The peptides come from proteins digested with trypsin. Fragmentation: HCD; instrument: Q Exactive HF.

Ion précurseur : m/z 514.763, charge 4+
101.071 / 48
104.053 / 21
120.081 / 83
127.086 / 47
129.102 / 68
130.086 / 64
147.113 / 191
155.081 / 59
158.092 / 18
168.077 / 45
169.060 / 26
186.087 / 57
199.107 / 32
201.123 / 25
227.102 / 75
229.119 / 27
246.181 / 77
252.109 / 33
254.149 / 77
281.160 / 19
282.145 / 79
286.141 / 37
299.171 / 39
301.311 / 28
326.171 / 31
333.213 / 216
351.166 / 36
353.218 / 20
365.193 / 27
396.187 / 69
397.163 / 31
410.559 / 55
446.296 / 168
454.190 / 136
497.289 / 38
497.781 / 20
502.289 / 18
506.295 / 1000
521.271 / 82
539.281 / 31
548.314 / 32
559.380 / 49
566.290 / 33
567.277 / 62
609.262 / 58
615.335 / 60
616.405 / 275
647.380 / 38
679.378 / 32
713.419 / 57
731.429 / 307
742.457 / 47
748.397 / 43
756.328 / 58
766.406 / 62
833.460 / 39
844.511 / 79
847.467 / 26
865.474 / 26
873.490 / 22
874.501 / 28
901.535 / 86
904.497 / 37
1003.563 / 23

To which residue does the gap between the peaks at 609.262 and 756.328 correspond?
The residue matching the gap of 147.066 is phenylalanine (F), residue mass 147.068.

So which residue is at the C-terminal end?
It is lysine (K).

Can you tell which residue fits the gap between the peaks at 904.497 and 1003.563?
The gap equals 99.066 and corresponds to valine (V), which has a residue mass of 99.068.

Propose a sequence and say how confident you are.
1) NHIEDFAPEVAWVTRSGK | 99%

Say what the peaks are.
120.081 [imm. F]; 129.102 [y1-H2O]; 130.086 [y1-NH3]; 147.113 [y1]; 252.109 [b2]; 365.193 [b3]; 410.559 [y11+++]; 502.289 [y9++]; 548.314 [y5]; 609.262 [b5]; 615.335 [y11++]; 647.380 [y6]; 756.328 [b6]; 833.460 [y7]; 904.497 [y8]; 1003.563 [y9]